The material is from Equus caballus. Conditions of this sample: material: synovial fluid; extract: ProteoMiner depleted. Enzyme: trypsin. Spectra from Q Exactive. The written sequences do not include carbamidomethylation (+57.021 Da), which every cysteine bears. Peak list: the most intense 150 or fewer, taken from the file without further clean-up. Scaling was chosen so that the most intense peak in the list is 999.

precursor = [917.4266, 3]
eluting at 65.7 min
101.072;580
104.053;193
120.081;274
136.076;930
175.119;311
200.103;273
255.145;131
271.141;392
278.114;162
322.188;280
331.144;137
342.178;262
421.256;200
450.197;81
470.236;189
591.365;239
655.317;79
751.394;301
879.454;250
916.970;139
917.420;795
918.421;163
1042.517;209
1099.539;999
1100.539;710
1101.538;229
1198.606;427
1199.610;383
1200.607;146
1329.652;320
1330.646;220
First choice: AAQAQGQSCEYNLMVGYQCGLVFR (confident)
Modifications: only the fixed ones | Chemical formula: C117H180N34O37S3 | Calculated monoisotopic mass: 2749.2411 Da | Precursor mass error: +6.1 ppm | Bond coverage: 14 of 23 | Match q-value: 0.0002 | Protein match: Fibulin-1 (FBLN1, A0A3Q2GXX5) | Location: 117-140 | Species: Equus caballus | Observed mass: 2749.258 Da | Order not shown by the fragments: A1-Q3, G6-Q7, S8-L13, G20-L21
Labelled peaks: 101.072 -> immonium Q; 104.053 -> immonium M; 120.081 -> immonium F; 136.076 -> immonium Y; 175.119 -> y1; 200.103 -> int. AQ; 271.141 -> b3; 278.114 -> int. YN; 322.188 -> y2; 331.144 -> int. CGL; 342.178 -> b4; 421.256 -> y3; 470.236 -> b5; 591.365 -> y5; 655.317 -> b7; 751.394 -> y6; 879.454 -> y7; 917.420 -> p^3+; 1042.517 -> y8; 1099.539 -> y9; 1100.539 -> y9 iso1; 1101.538 -> y9 iso2; 1198.606 -> y10; 1199.610 -> y10 iso1; 1200.607 -> y10 iso2; 1329.652 -> y11; 1330.646 -> y11 iso1